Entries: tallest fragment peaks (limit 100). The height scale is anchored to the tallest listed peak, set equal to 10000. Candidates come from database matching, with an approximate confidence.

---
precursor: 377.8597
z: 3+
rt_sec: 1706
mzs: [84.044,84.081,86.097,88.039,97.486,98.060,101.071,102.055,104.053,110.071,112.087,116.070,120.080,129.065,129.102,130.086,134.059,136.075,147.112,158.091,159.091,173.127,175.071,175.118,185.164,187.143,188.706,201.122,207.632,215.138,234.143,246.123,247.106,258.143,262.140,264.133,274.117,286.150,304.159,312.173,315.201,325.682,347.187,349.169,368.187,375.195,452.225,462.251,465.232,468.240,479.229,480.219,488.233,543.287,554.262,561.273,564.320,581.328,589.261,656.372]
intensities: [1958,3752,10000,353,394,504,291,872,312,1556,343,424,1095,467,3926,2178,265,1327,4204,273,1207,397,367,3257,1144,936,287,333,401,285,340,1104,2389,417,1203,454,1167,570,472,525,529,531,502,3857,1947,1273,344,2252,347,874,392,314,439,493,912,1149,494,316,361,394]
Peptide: RREEWAER
Conf.: 0.90
Mods: none | Chemical formula: C47H74N18O15 | Calculated monoisotopic mass: 1130.5581 Da | Mass error: -0.7 ppm | Explained intensity: 19% | Bonds covered: 5 of 7 | Source protein: Serine/threonine-protein kinase PKH1 (PKH1, Q03407) | Residues: 89-96 | Protein's organism: Saccharomyces cerevisiae | Order not fixed by the main ion series: R2-E4
Fragment matches: immonium E-H2O (84.044) | immonium E (102.055) | immonium R-NH3 (112.087) | y1-NH3 (158.091) | immonium W (159.091) | y1 (175.118) | b4(2+) (286.150) | y2 (304.159) | y3 (375.195) | b7(2+) (479.229) | y7(2+) (488.233) | b4-NH3 (554.262) | y4 (561.273)

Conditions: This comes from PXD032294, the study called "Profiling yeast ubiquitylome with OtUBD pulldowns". The sample comes from Saccharomyces cerevisiae. Recorded for this sample: material: whole cell lysate, affinity pulldown eluate; medium: YPD; time: mid-exponential phase. The proteins underwent trypsin digestion. Analysis was carried out on Q Exactive.